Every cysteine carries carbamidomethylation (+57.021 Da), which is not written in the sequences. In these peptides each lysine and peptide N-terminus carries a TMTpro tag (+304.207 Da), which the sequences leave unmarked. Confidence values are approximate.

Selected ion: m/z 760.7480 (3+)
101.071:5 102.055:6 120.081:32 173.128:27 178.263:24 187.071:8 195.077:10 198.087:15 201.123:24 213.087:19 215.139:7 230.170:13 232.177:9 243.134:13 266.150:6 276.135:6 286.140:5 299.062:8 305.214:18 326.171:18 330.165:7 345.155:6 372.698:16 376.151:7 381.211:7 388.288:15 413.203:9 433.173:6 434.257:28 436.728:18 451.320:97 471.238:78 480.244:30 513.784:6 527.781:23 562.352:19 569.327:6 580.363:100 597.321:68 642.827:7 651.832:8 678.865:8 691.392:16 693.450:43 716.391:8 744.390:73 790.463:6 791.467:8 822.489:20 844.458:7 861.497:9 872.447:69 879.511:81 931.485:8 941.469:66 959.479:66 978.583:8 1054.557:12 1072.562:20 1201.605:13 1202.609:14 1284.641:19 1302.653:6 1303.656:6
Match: EYFQSLETVGELEK
Match probability: 0.99
Other candidates: none
Precursor error: +1.7 ppm
Bonds covered: 13 of 13
Taxon: Mus musculus
Observed mass: 2279.222 Da
Residues the ladder does not order: none
Ion assignments: 101.071 [imm(Q)], 102.055 [imm(E)], 120.081 [imm(F)], 173.128 [int. SL-28], 187.071 [int. GE], 201.123 [int. SL], 215.139 [int. LE-28], 243.134 [int. LE], 276.135 [int. FQ], 286.140 [int. VGE], 305.214 [cleaved tag], 330.165 [int. SLE], 434.257 [b1], 451.320 [y1], 562.352 [y2-18], 569.327 [a2], 580.363 [y2], 597.321 [b2], 693.450 [y3], 716.391 [a3], 744.390 [b3], 822.489 [y4], 844.458 [a4], 861.497 [y5-18], 872.447 [b4], 879.511 [y5], 931.485 [a5], 941.469 [b5-18], 959.479 [b5], 978.583 [y6], 1054.557 [b6-18], 1072.562 [b6], 1201.605 [b7], 1202.609 [b7 13C], 1284.641 [b8-18], 1302.653 [b8], 1303.656 [b8 13C]

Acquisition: The sample was sourced from Mus musculus. The sample: material: heart. Enzyme used for proteolysis: trypsin. Instrument used: Orbitrap Fusion Lumos. Fragmentation used: HCD.